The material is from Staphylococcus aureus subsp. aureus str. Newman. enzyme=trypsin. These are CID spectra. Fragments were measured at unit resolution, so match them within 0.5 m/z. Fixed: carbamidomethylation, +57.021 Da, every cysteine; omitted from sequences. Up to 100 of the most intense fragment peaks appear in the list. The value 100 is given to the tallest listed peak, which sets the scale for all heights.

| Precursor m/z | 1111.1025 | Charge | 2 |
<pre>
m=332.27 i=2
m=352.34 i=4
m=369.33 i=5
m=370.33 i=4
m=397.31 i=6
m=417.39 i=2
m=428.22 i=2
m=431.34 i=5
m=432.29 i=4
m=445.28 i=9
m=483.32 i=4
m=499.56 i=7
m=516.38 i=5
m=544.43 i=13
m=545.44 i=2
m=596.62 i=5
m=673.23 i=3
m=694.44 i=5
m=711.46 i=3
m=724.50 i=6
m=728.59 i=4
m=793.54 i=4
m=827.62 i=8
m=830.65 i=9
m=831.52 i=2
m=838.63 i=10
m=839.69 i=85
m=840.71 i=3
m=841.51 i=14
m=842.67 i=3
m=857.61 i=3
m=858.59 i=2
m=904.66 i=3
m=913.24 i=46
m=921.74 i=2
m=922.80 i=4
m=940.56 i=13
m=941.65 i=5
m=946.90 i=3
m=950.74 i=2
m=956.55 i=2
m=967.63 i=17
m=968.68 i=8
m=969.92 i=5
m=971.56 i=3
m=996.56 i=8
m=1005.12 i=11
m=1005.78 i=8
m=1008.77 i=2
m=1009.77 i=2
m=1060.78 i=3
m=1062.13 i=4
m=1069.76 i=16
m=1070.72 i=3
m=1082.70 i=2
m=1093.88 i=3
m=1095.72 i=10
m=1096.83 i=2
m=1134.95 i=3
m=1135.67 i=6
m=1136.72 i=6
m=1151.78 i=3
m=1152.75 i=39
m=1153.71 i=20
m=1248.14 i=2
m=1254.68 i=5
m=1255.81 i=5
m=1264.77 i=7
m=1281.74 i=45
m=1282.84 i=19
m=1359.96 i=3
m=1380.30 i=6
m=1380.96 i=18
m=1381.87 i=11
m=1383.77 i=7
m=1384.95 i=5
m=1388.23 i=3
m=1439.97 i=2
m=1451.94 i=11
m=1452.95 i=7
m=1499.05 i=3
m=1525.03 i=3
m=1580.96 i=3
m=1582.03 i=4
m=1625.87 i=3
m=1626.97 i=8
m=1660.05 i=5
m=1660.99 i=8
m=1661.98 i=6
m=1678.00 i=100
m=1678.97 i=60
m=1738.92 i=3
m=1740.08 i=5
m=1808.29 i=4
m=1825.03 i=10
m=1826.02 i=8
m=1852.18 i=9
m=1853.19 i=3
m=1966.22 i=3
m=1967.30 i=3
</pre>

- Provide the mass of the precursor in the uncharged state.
  2220.190 Da, from (m/z − 1.00728) × 2.

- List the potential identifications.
  IVALFPEAVEGQENQLLNTK(+8.01)
ID confidence: 99%

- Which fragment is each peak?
  y15 1678.00
y15 2+ 839.69
y15 M+1 1678.97
y16 2+ 913.24
y11 1281.74
y10 1152.75
y10 M+1 1153.71
y11 M+1 1282.84
y12 1380.96
y8 967.63
b10 1069.76
b8 841.51
b9 940.56
b5 544.43
y12 M+1 1381.87
y18 2+ 1005.12
y13 1451.94
y7 838.63
y16 1825.03
y9 1095.72
b17 1852.18
y15-H2O 2+ 830.65
y16 M+1 1826.02
y15-NH3 1660.99
y8 M+1 968.68
b13 1383.77
y11-NH3 1264.77
y13 M+1 1452.95
y15-NH3 M+1 1661.98
y6 724.50
y10-NH3 1135.67
b4 397.31
b9 M+1 941.65
b12 1254.68
b12 M+1 1255.81
y5 596.62
y15-H2O 1660.05
a4 369.33
b13 M+1 1384.95
b9-H2O 922.80
y3-H2O 352.34
y3 370.33
y4 483.32
b17 M+1 1853.19
b18 1966.22
b15 1625.87
b8 M+1 842.67
b18 M+1 1967.30
b16 1738.92
b10 M+1 1070.72
y14 1580.96
y9 M+1 1096.83
b5 M+1 545.44

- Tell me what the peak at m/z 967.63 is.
  The signal at m/z 967.63 corresponds to y8, namely the last 8 residues (ENQLLNTK), charge 1+.

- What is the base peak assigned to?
  m/z 1678.00 is identified as y15, representing the last 15 residues (PEAVEGQENQLLNTK), charge 1+.

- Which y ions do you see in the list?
  y3, y4, y5, y6, y7, y8, y9, y10, y11, y12, y13, y14, y15, y16 and y18.